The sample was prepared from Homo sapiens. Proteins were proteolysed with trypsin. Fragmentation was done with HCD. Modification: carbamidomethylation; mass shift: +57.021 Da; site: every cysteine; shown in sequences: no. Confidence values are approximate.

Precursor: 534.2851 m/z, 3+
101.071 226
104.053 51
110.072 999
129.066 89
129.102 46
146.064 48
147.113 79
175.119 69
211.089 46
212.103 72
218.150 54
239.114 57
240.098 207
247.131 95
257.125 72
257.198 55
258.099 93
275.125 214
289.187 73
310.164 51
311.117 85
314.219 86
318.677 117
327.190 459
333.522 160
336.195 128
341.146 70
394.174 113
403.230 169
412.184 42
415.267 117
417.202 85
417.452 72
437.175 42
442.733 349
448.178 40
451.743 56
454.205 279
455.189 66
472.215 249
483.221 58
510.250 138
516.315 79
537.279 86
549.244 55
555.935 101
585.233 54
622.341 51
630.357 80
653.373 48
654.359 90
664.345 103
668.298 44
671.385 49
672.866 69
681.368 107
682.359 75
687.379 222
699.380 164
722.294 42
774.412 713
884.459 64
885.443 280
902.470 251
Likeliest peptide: [+42.0106]-ESGRKVQSGNINAAK - 99%
Modifications: acetylation on the N-terminus
Elemental formula: C65H113N23O24
Precursor error: +0.4 ppm
Matched intensity: 45%
Bond coverage: 10 of 14
Protein match: T-complex protein 1 subunit gamma (CCT3, P49368)
Location: 17-31
Species: Homo sapiens
Stretches of unproven order: E1-R4, K5-V6
Identified fragments:
ion	m/z
y8	774.412
y9-18(2+)	442.733
y9-17	885.443
b4-18	454.205
y9	902.470
b4	472.215
imm(Q)	101.071
y7	687.379
y4	403.230
b6	699.380
b6-18	681.368
y6	630.357
y5	516.315
y1	147.113
b6-17	682.359
y3	289.187
NAA internal	257.125
b4-17	455.189
y9-18	884.459
y9(2+)	451.743
y2	218.150
a6	671.385
y1-18	129.102